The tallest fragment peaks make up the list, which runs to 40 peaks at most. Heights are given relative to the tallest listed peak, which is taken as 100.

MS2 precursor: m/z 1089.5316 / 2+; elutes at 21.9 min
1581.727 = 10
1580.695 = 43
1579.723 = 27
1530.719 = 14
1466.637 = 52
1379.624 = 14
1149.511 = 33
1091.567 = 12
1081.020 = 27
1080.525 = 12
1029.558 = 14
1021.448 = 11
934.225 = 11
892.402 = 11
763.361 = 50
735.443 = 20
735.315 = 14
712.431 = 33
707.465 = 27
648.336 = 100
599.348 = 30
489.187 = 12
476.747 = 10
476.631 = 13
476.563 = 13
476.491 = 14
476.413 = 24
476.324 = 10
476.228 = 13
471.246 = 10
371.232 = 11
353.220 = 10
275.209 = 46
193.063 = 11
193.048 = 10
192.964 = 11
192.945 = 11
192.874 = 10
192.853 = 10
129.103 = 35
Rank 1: KLEEVLSTEGAEEN(+0.98)GNSDKK
Confidence: 90%
Chemical formula: C89H148N24O39; Calculated monoisotopic mass: 2177.0336 Da; Precursor error: +6.9 ppm; From protein: Protein phosphatase 1G (PPM1G, O15355); Residues: 521-540; Observed mass: 2177.049 Da; Order not shown by the fragments: K1-E3, E4-V5, S7-E9, G10-A11, G15-D18
Peak annotations: 648.336 y6, 1466.637 y14, 763.361 y7, 275.209 y2, 129.103 y1-18, 712.431 b6, 1149.511 y11, 599.348 b5, 1579.723 y15, 1081.020 precursor-17(2+), 1029.558 b9, 1530.719 b14, 1080.525 precursor-18(2+), 892.402 y8, 371.232 b3, 1021.448 y9, 471.246 int. LEEV, 353.220 b3-18

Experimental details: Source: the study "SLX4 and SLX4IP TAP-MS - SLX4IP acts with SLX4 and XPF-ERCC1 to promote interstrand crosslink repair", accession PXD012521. Source organism: Homo sapiens. enzyme=trypsin. Note that the data were acquired on Q Exactive with HCD fragmentation.